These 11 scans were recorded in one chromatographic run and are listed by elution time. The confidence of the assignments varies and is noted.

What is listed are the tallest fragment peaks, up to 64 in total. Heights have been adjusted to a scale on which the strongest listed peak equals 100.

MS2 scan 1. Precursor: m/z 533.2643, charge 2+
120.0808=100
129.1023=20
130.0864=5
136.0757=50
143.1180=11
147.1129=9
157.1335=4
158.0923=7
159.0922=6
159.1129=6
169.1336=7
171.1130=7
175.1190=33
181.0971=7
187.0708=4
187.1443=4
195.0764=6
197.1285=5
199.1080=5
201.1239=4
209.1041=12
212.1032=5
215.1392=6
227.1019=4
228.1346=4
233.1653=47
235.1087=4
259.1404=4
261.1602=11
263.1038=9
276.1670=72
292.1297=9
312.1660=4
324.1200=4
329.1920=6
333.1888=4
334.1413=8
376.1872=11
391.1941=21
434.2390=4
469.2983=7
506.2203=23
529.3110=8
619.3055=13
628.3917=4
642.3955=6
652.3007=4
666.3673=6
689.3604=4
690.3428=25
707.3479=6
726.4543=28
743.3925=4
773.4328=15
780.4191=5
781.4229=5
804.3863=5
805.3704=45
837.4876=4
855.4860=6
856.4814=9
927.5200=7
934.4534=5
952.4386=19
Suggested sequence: IFDALN[Deamidated]DTR (high, 99%)
Observed mass: 1064.514 Da
Explained peaks: 120.08 = F immonium; 158.09 = y1-NH3; 175.12 = y1; 187.07 = int. DA; 233.17 = a2; 235.11 = int. FD-CO; 259.14 = y2-NH3; 261.16 = b2; 263.10 = int. FD; 276.17 = y2; 334.14 = int. FDA; 376.19 = b3; 391.19 = y3; 506.22 = y4; 619.31 = y5; 690.34 = y6; 805.37 = y7; 952.44 = y8

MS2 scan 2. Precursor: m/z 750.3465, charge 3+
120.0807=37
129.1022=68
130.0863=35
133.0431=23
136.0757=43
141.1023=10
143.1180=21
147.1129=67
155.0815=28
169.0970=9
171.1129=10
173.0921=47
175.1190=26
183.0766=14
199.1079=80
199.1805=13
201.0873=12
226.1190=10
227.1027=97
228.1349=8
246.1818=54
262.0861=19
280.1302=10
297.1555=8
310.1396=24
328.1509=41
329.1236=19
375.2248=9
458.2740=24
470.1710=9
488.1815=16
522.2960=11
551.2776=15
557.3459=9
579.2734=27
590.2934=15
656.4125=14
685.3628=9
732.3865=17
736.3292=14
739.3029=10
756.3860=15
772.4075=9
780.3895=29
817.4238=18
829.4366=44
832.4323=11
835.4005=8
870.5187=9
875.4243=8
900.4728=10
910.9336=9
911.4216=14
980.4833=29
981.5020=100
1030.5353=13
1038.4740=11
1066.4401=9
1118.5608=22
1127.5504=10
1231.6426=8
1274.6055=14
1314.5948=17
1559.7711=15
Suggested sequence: EAPETC[Carbamidomethyl]PAC[Carbamidomethyl]LHPQAYFEVK as its M+2 isotope (high, 99%)
Observed mass: 2248.018 Da (M+2 peak)
Explained peaks: 120.08 = F immonium; 129.10 = y1-H2O; 130.09 = y1-NH3; 133.04 = C(cam) immonium; 136.08 = Y immonium; 147.11 = y1; 173.09 = a2; 183.08 = b2-H2O; 201.09 = b2; 246.18 = y2; 280.13 = b3-H2O; 297.16 = int. PQA; 310.14 = int. PET-H2O; 328.15 = int. PET; 375.22 = y3; 488.18 = int. PETC[Carbamidomethyl]; 522.30 = y4; 551.28 = y9-NH3++; 579.27 = int. PAC[Carbamidomethyl]LH; 685.36 = y5; 736.33 = int. PQAYFE; 756.39 = y6; 780.39 = y13++; 910.93 = y15++; 981.50 = y8; 1118.56 = y9; 1231.64 = y10; 1559.77 = y13

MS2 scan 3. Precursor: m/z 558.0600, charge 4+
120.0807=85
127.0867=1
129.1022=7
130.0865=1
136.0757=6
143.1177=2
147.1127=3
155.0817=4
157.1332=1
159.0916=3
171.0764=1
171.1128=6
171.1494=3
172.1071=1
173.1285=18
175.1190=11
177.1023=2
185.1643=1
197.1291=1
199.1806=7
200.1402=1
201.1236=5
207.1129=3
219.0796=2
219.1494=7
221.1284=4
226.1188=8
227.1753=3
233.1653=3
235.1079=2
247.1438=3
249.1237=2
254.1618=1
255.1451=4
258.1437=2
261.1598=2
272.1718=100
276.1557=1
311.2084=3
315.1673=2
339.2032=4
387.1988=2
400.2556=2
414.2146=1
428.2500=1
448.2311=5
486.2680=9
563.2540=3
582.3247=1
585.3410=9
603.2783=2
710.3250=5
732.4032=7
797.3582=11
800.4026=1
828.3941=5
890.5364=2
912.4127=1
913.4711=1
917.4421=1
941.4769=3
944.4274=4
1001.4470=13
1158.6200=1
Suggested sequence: SLGGIKDMDKLPGALFVVDPR as its M+1 isotope (high, 99%)
Observed mass: 2228.211 Da (M+1 peak)
Explained peaks: 120.08 = F immonium; 127.09 = int. PG-CO; 143.12 = int. LG-CO; 155.08 = int. PG; 171.11 = int. LG; 173.13 = a2; 175.12 = y1; 201.12 = b2; 219.15 = int. FV-CO; 226.12 = int. PGA; 233.17 = int. LF-CO; 247.14 = int. FV; 254.16 = y2-H2O; 255.15 = y2-NH3; 258.14 = b3; 261.16 = int. LF; 272.17 = y2; 315.17 = b4; 339.20 = int. LPGA; 387.20 = y3; 400.26 = a5; 428.25 = b5; 486.27 = y4; 585.34 = y5; 732.40 = y6; 917.44 = b9; 1158.62 = b11

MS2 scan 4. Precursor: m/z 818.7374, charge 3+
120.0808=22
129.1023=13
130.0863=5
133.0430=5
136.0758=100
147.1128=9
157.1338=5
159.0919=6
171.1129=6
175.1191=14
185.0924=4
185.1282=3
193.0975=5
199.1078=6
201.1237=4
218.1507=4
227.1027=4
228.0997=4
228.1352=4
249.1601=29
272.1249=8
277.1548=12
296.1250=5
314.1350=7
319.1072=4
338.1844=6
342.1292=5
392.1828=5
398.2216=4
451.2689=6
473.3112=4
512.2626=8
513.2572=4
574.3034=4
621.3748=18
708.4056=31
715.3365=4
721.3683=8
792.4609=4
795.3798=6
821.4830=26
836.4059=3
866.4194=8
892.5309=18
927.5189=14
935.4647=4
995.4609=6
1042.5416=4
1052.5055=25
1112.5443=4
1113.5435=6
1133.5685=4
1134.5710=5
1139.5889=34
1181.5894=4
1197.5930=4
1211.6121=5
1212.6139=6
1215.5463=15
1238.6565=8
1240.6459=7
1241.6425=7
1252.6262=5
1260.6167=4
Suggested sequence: FLHNPDAAEGYVSC[Carbamidomethyl]ALSGIIYR as its M+1 isotope (high, 99%)
Observed mass: 2453.190 Da (M+1 peak)
Explained peaks: 120.08 = F immonium; 133.04 = C(cam) immonium; 136.08 = Y immonium; 157.13 = int. AL-CO; 171.11 = int. GI; 175.12 = y1; 185.13 = int. AL; 201.12 = int. LS; 249.16 = int. IY-CO; 272.12 = int. AAE; 277.15 = int. IY; 319.11 = int. SC[Carbamidomethyl]A; 338.18 = y2; 398.22 = b3; 451.27 = y3; 512.26 = b4; 621.37 = y5; 708.41 = y6; 721.37 = y13-NH3++; 795.38 = b7; 821.48 = y7; 866.42 = b8; 892.53 = y8; 995.46 = b9; 1139.59 = y10; 1215.55 = b11; 1238.66 = y11

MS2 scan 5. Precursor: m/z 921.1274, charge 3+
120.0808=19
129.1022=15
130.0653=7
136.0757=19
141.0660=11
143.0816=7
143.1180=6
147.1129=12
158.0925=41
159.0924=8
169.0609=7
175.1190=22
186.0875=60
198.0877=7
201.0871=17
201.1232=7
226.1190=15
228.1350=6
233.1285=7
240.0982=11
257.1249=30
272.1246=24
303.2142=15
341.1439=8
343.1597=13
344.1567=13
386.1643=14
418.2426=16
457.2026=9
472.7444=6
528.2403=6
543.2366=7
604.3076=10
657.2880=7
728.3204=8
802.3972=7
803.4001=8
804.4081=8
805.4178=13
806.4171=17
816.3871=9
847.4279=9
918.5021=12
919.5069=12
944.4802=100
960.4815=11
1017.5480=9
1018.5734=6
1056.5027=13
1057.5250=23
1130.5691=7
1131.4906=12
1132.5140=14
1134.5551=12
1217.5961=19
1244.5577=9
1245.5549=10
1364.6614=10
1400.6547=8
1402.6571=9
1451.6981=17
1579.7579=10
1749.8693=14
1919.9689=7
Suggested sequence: NAAEAAEAIGIGLQSFC[Carbamidomethyl]IPGSVADDRK as its M+1 isotope (high, 99%)
Observed mass: 2760.360 Da (M+1 peak)
Explained peaks: 120.08 = F immonium; 129.10 = y1-H2O; 143.08 = int. AA; 147.11 = y1; 158.09 = a2; 169.06 = b2-NH3; 186.09 = b2; 201.09 = int. AE; 228.14 = int. GIG; 240.10 = b3-NH3; 257.12 = b3; 272.12 = int. AAE; 303.21 = y2; 343.16 = int. AAEA; 386.16 = b4; 418.24 = y3; 457.20 = b5; 472.74 = y9++; 528.24 = b6; 604.31 = y5; 657.29 = b7; 728.32 = b8; 847.43 = y8; 944.48 = y9; 960.48 = y18++; 1217.60 = y11; 1364.66 = y12; 1451.70 = y13; 1579.76 = y14; 1749.87 = y16; 1919.97 = y18

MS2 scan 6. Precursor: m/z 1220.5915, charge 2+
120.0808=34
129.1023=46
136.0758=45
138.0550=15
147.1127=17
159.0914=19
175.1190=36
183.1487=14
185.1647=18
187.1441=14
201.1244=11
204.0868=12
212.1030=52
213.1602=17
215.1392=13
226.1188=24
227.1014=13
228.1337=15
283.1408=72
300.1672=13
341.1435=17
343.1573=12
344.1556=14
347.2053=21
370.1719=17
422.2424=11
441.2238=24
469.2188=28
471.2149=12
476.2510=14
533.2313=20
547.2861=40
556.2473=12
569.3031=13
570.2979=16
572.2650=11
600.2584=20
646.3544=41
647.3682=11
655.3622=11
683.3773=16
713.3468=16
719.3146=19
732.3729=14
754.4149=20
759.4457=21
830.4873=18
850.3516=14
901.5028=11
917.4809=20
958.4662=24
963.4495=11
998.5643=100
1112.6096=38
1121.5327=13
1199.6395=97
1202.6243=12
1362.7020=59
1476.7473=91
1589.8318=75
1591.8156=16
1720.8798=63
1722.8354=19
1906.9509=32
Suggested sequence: YSPNAWMLNYSNPAAIVAEATR as its M+1 isotope (high, 99%)
Observed mass: 2439.168 Da (M+1 peak)
Explained peaks: 136.08 = Y immonium; 159.09 = W immonium; 175.12 = y1; 185.16 = int. IV-CO; 212.10 = int. PN; 213.16 = int. IV; 228.13 = int. LN; 283.14 = int. PNA; 347.21 = y3; 370.17 = int. SPNA; 469.22 = int. PNAW; 476.25 = y4; 533.23 = b5; 547.29 = y5; 600.26 = int. PNAWM; 646.35 = y6; 713.35 = int. PNAWML; 719.31 = b6; 759.45 = y7; 830.49 = y8; 850.35 = b7; 901.50 = y9; 963.45 = b8; 998.56 = y10; 1112.61 = y11; 1199.64 = y12; 1362.70 = y13; 1476.75 = y14; 1589.83 = y15; 1720.88 = y16; 1906.95 = y17

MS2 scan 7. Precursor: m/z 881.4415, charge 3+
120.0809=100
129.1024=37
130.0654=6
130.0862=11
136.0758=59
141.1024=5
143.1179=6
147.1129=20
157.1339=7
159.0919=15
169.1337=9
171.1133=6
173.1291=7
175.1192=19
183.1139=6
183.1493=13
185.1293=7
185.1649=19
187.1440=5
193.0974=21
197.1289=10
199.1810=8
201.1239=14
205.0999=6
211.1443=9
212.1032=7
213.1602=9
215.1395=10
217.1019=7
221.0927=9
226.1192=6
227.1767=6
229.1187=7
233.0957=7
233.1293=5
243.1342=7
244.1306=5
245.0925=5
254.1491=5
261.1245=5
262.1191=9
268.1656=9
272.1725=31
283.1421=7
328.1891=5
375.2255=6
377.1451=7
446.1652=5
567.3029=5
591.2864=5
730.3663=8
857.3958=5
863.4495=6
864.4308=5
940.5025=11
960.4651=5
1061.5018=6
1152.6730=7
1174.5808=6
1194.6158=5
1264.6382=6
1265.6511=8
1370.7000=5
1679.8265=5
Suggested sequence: FNDSVLTALGEDIADKDEFALLDK as its M+3 isotope (low, 60%)
Observed mass: 2641.303 Da (M+3 peak)
Explained peaks: 120.08 = F immonium; 129.10 = y1-H2O; 130.09 = y1-NH3; 147.11 = y1; 244.13 = y2-H2O; 245.09 = b2-NH3; 262.12 = b2; 375.23 = y3; 377.15 = b3; 446.17 = b4-H2O; 1264.64 = y11; 1265.65 = y11 M+1

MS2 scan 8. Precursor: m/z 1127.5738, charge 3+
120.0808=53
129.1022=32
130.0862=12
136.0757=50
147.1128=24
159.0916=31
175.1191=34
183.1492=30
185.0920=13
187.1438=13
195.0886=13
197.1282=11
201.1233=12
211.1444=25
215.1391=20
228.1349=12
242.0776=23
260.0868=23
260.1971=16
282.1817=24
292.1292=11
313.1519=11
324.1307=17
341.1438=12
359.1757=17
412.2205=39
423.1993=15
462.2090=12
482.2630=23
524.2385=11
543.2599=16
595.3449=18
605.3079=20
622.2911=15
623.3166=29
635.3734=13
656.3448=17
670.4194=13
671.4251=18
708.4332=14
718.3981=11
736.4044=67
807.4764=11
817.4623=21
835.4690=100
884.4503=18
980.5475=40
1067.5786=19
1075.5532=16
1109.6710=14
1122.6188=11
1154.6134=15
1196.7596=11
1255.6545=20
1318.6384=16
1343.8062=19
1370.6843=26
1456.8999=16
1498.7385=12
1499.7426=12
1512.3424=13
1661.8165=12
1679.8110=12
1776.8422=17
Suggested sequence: GHEVTVLVPSINMLIDYQDTSSPFTFEVLK as its M+1 isotope (medium, 75%) / GHEVTVLVPSIN[Deamidated]MLIDYQDTSSPFTFEVLK (very low, 25%)
Either deamidation, or the instrument picked a heavier isotope.
Observed mass: 3379.700 Da (M+1 peak)
Explained peaks (best match): 120.08 = F immonium; 129.10 = y1-H2O; 130.09 = y1-NH3; 136.08 = Y immonium; 147.11 = y1; 185.09 = int. PS; 195.09 = b2; 197.13 = int. VP; 201.12 = int. VT; 228.13 = int. IN; 260.20 = y2; 292.13 = int. YQ; 324.13 = b3; 359.18 = int. INM; 412.22 = int. PSIN; 423.20 = b4; 482.26 = y8-NH3++; 543.26 = int. PSINM; 605.31 = b6-H2O; 622.29 = int. PFTFE; 623.32 = b6; 635.37 = y5; 656.34 = int. PSINML; 718.40 = b7-H2O; 736.40 = b7; 807.48 = a8; 817.46 = b8-H2O; 835.47 = b8; 980.55 = y8; 1067.58 = y9; 1154.61 = y10; 1255.65 = y11; 1370.68 = y12; 1498.74 = y13; 1499.74 = y13 M+1; 1661.82 = y14; 1776.84 = y15

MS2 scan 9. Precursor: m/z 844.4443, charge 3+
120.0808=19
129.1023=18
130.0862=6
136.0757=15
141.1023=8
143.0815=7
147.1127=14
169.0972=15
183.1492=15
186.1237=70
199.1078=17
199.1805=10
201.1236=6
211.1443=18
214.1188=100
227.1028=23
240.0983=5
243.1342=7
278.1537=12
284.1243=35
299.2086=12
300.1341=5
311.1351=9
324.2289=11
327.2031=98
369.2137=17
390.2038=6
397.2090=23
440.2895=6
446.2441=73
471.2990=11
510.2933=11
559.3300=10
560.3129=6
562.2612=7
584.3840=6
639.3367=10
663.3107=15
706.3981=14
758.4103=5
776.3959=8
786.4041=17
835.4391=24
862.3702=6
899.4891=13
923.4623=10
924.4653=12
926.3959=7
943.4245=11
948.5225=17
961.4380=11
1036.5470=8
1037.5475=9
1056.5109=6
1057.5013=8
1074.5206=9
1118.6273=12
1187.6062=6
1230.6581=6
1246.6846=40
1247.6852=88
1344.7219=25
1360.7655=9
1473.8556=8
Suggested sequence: AAQGNN[Deamidated]FGTVLIPEGLIEFIPAMK (low, 45%) / AAQGN[Deamidated]NFGTVLIPEGLIEFIPAMK (low, 40%) / AAQ[Deamidated]GNNFGTVLIPEGLIEFIPAMK (very low, 10%)
The doubt is over which residue is modified.
Observed mass: 2530.311 Da
Explained peaks (best match): 120.08 = F immonium; 129.10 = y1-H2O; 130.09 = y1-NH3; 143.08 = b2; 147.11 = y1; 278.15 = y2; 284.12 = int. PEG; 311.14 = b4-NH3; 324.23 = int. LIP; 390.20 = int. IEF; 397.21 = int. IPEG; 446.24 = y4; 510.29 = int. PEGLI; 559.33 = y5; 639.34 = int. PEGLIE; 706.40 = y6; 835.44 = y7; 862.37 = b9; 943.42 = b10-H2O; 948.52 = y8; 961.44 = b10; 1056.51 = b11-H2O; 1057.50 = b11-NH3; 1074.52 = b11; 1118.63 = y10; 1187.61 = b12; 1230.66 = y23++; 1344.72 = y12

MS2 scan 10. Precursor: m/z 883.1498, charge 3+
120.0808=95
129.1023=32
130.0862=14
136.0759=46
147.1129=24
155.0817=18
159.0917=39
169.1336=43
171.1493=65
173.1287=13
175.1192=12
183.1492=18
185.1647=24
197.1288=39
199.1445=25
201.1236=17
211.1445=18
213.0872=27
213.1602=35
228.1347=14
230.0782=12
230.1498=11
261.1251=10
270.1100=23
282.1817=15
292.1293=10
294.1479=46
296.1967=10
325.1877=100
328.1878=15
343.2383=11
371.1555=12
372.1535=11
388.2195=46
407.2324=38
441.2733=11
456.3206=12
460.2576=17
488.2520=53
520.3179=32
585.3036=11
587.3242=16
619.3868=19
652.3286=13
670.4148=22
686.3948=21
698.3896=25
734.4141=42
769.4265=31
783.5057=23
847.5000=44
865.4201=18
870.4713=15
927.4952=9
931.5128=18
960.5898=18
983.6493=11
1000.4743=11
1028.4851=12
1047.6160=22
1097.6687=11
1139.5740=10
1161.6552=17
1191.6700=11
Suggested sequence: VVPVQYPLATGPDFNSLIDVLLM[Oxidation]K as its M+2 isotope (high, 99%)
Observed mass: 2646.428 Da (M+2 peak)
Explained peaks: 120.08 = F immonium; 129.10 = y1-H2O; 130.09 = y1-NH3; 136.08 = Y immonium; 147.11 = y1; 171.15 = a2; 199.14 = b2; 230.15 = y2-CH4SO; 270.11 = int. GPD; 282.18 = int. PLA; 294.15 = y2; 296.20 = b3; 325.19 = int. PVQ; 328.19 = int. IDV; 371.16 = int. TGPD; 407.23 = y3; 441.27 = int. LIDV; 456.32 = y4-CH4SO; 488.25 = int. PVQY; 520.32 = y4; 585.30 = int. PVQYP; 619.39 = y5; 670.41 = y6-CH4SO; 686.39 = b6; 698.39 = int. PVQYPL; 734.41 = y6; 847.50 = y7; 960.59 = y8; 1047.62 = y9; 1161.66 = y10

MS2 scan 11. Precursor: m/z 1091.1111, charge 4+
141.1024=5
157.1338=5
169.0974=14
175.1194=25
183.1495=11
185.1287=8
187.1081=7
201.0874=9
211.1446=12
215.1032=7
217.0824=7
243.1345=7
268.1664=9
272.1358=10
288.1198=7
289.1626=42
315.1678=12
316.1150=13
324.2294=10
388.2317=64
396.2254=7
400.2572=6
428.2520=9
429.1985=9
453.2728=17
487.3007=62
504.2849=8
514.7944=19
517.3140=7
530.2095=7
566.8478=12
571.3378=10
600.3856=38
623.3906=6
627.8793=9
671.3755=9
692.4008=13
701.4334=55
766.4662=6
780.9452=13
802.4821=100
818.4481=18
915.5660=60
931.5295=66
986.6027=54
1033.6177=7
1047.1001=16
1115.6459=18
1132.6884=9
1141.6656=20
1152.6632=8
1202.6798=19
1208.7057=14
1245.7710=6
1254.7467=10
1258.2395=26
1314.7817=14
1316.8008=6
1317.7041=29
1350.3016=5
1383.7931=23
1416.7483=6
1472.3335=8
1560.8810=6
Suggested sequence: ISNLKDFLPILEPAVQTGRPLLVIAEDVDSEALTTLVVNR as its M+2 isotope (high, 99%)
Observed mass: 4360.415 Da (M+2 peak)
Explained peaks: 141.10 = int. PA-CO; 157.13 = int. IA-CO; 169.10 = int. PA; 175.12 = y1; 183.15 = int. LP-CO; 185.13 = int. IA; 187.11 = int. DV-CO; 201.09 = int. AE; 211.14 = int. LP; 215.10 = int. DV; 217.08 = int. SE; 243.13 = int. LE; 268.17 = int. PAV; 272.14 = y2-NH3; 288.12 = int. SEA; 289.16 = y2; 315.17 = b3; 316.12 = int. AED; 324.23 = int. LPI; 388.23 = y3; 396.23 = int. PAVQ; 400.26 = a4; 428.25 = b4; 429.20 = int. IAED; 453.27 = int. PILE; 487.30 = y4; 504.28 = int. LKDF; 514.79 = b9++; 571.34 = b10++; 600.39 = y5; 627.88 = b11++; 671.38 = b6; 692.40 = b12++; 701.43 = y6; 802.48 = y7; 818.45 = b7; 915.57 = y8; 931.53 = b8; 986.60 = y9; 1047.10 = b19++; 1115.65 = y10; 1141.67 = b10; 1202.68 = y11; 1208.71 = b22++; 1254.75 = b11; 1258.24 = b23++; 1314.78 = b24++; 1317.70 = y12; 1350.30 = b25++; 1383.79 = b12; 1472.33 = b27++

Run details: Protein cleavage by trypsin. Acquired on Q Exactive HF with HCD.